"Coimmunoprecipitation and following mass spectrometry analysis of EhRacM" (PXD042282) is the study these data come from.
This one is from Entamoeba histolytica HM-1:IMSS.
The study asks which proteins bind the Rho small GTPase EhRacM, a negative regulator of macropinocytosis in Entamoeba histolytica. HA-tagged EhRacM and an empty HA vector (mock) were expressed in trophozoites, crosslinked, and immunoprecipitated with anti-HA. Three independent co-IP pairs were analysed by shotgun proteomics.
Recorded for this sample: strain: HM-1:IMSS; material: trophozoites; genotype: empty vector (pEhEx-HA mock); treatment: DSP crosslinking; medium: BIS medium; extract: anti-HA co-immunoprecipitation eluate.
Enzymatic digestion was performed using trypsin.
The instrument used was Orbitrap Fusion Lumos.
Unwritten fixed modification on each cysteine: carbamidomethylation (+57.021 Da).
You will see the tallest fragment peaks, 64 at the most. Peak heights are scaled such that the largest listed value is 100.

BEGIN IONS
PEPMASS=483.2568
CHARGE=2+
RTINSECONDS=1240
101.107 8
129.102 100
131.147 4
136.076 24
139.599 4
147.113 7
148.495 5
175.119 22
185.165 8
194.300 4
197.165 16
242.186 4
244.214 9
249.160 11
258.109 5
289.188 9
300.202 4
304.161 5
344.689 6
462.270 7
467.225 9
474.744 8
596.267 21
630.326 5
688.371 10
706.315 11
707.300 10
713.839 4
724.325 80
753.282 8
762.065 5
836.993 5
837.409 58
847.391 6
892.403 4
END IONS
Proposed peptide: KIQEYER - 0.99
Theoretical neutral mass: 964.4978 Da
Explained intensity: 53%
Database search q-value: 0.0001
Order taken from the database: none
Assignments: y1+ = 175.119, y2+ = 304.161, y3+ = 467.225, y4+ = 596.267, y5+ = 724.325, y6+ = 837.409, b2+ = 242.186, y5-H2O+ = 706.315, y5-NH3+ = 707.300, a1+ = 101.107, precursor-NH3++ = 474.744, internal-QE = 258.109, immonium Y = 136.076